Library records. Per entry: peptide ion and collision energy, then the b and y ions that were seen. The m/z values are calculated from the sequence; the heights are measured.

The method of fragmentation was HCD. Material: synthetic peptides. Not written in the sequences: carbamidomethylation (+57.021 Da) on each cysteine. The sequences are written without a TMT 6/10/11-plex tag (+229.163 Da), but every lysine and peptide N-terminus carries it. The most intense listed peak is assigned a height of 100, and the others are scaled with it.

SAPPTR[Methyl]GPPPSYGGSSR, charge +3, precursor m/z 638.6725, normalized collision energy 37
175.119 / 38 y1
262.151 / 6 y2
317.202 / 33 b1
388.239 / 100 b2
405.691 / 6 y8 2+
427.258 / 25 b6 2+
454.217 / 28 y9 2+
455.769 / 27 b7 2+
463.226 / 10 y5
485.292 / 9 b3
502.743 / 23 y10 2+
504.295 / 4 b8 2+
626.289 / 5 y6
644.864 / 25 b11 2+
683.393 / 23 b5
713.321 / 7 y7
715.363 / 5 y14 2+
726.396 / 15 b12 2+
754.907 / 12 b13 2+
763.889 / 28 y15 2+
783.417 / 17 b14 2+
799.408 / 9 y16 2+
810.374 / 35 y8
826.933 / 11 b15 2+
870.449 / 24 b16 2+
907.427 / 53 y9
1004.480 / 32 y10
1061.501 / 36 y11

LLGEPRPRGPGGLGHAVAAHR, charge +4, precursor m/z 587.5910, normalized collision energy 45
175.119 / 100 y1
312.178 / 11 y2
343.254 / 45 b1
381.212 / 7 y7 2+
383.215 / 13 y3
409.723 / 4 y8 2+
448.282 / 4 b6 2+
454.252 / 39 y4
456.338 / 23 b2
513.360 / 33 b3
529.649 / 7 b14 3+
553.320 / 53 y5
569.320 / 24 y17 3+
575.335 / 15 b15 3+
624.358 / 66 y6
631.342 / 3 y19 3+
642.402 / 60 b4
679.395 / 4 b19 3+
708.917 / 4 b12 2+
726.900 / 10 y15 2+
761.417 / 9 y7
765.459 / 8 b13 2+
793.970 / 10 b14 2+
818.438 / 14 y8
946.509 / 4 y19 2+
1142.618 / 5 y12
1199.639 / 6 y13

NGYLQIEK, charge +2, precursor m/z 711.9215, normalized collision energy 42
344.213 / 60 b1
376.276 / 73 y1
401.235 / 79 b2
505.318 / 42 y2
564.298 / 100 b3
618.402 / 33 y3
677.382 / 49 b4
746.461 / 18 y4
805.441 / 60 b5
859.545 / 11 y5
918.525 / 8 b6
1047.567 / 6 b7
1079.630 / 4 y7

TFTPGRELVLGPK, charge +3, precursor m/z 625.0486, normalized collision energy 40
237.168 / 12 y2 2+
265.679 / 4 y3 2+
331.218 / 29 b1
376.276 / 34 y1
445.258 / 20 b6 2+
473.328 / 57 y2
478.286 / 24 b2
509.780 / 15 b7 2+
530.350 / 100 y3
566.322 / 14 b8 2+
570.869 / 2 y8 2+
579.334 / 70 b3
599.379 / 2 y9 2+
615.856 / 17 b9 2+
643.434 / 64 y4
647.906 / 25 y10 2+
672.398 / 9 b10 2+
698.430 / 9 y11 2+
700.909 / 10 b11 2+
733.408 / 10 b5
742.502 / 20 y5
749.435 / 5 b12 2+
771.964 / 18 y12 2+
855.586 / 10 y6
889.509 / 2 b6
984.629 / 9 y7
1018.552 / 2 b7
1131.636 / 3 b8
1230.704 / 5 b9
1294.804 / 5 y10
1343.788 / 5 b10
1400.810 / 4 b11
1497.863 / 1 b12

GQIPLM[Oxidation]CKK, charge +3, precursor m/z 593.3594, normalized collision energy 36
287.192 / 17 b1
367.270 / 17 y2 2+
376.276 / 23 y1
415.250 / 83 b2
447.286 / 17 y3 2+
520.803 / 4 y4 2+
528.334 / 100 b3
625.387 / 4 b4
625.872 / 31 y6 2+
682.414 / 4 y7 2+
701.901 / 4 b8 2+
738.471 / 19 b5
893.564 / 10 y3
1040.600 / 2 y4
1250.736 / 6 y6